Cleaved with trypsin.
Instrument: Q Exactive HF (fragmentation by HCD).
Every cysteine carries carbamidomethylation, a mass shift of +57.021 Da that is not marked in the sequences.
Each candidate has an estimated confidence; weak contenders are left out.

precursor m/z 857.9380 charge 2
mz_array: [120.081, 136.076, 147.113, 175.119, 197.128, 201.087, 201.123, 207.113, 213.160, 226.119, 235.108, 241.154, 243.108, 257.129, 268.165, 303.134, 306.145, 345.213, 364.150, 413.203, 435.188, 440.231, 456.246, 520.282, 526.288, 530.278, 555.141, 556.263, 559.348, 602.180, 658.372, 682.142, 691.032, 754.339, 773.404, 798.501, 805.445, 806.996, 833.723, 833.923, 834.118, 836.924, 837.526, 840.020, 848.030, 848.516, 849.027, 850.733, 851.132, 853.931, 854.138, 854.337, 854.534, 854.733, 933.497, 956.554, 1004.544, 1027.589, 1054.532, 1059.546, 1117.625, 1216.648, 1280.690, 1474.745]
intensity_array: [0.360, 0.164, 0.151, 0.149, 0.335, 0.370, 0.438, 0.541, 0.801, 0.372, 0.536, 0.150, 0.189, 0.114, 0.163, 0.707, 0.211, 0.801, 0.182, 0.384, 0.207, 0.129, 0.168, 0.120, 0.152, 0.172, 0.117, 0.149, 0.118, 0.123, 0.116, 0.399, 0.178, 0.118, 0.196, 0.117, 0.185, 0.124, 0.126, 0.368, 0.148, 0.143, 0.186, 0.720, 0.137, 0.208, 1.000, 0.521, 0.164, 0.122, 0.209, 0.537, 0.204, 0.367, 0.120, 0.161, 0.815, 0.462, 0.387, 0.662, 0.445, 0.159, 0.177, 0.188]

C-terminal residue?
K (lysine).

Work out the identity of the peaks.
120.08 = imm F | 136.08 = imm Y | 147.11 = y1 | 207.11 = a2 | 235.11 = b2 | 306.15 = b3 | 345.21 = y3 | 364.15 = internal AEY | 435.19 = b4 | 456.25 = y4-H2O | 658.37 = y6 | 805.45 = y7 | 933.50 = y8 | 1004.54 = y9 | 1117.63 = y10 | 1280.69 = y11

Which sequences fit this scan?
  SFAEYLAQFALEPTK, very strong

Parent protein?
Antiviral protein (ski2, P74686), residues 543 to 557.

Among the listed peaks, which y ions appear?
y1, y3, y6, y7, y8, y9, y10 and y11.

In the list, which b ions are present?
b2, b3 and b4.

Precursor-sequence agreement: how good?
theoretical_mz=857.9380; error=0.0 ppm.